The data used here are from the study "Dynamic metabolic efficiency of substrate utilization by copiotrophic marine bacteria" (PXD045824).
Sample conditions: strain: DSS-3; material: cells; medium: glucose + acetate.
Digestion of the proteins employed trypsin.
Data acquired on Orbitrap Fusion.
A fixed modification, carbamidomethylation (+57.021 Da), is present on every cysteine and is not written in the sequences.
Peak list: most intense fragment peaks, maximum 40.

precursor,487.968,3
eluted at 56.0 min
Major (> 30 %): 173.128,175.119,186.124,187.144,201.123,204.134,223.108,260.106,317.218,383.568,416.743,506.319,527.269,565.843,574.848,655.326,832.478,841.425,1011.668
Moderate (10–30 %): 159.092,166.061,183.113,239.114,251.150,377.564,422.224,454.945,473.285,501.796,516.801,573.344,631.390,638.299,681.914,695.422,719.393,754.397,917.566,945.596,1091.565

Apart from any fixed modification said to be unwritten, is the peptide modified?
The answer is no.

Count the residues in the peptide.
The peptide is 14 residues long.

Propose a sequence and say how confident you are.
VTIHTARPGVIIGK
Chance of being right: 0.99

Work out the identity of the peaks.
y2 (204.134); y11^2+ (574.848); a2 (173.128); y10^2+ (506.319); y11^3+ (383.568); b2 (201.123); y3 (317.218); y11-H2O^2+ (565.843); y2-H2O (186.124); b2-H2O (183.113); y13^2+ (681.914); y12^2+ (631.390); b10^2+ (516.801); b11^2+ (573.344); y13^3+ (454.945)